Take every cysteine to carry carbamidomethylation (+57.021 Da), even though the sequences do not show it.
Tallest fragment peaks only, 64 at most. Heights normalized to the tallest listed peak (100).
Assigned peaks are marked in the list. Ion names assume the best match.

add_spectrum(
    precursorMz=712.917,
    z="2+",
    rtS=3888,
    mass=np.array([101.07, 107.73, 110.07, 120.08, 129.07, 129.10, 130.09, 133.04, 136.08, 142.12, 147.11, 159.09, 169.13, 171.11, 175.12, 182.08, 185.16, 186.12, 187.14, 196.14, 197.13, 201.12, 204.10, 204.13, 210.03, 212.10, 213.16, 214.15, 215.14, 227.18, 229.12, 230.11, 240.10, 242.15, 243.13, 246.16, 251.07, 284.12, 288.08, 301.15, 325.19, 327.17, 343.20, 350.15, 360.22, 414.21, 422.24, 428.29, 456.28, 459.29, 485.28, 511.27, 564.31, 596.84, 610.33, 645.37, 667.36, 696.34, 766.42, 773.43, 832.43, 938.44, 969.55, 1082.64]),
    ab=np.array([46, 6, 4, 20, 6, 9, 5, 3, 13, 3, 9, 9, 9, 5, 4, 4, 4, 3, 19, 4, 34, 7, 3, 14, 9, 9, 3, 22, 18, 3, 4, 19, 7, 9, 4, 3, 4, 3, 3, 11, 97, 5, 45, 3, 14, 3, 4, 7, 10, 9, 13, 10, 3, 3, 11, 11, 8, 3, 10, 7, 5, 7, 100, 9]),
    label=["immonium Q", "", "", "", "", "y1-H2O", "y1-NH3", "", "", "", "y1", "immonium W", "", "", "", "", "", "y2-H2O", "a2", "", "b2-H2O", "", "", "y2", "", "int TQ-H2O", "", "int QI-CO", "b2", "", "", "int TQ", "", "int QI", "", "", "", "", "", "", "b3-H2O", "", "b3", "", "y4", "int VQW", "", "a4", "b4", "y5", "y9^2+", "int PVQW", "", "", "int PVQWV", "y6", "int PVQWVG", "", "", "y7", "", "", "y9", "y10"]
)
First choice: ITQIPVQWVGVGK (prob. 99%)
Mods: none
Chemical formula: C67H109N17O17
Matched intensity: 75%
Backbone bonds with an ion: 9 of 12
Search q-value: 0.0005
Peptide ends: one end was not made by the enzyme

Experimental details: Sample: Porites lobata. Enzyme: trypsin. MS2 spectra: HCD, acquired on Q Exactive.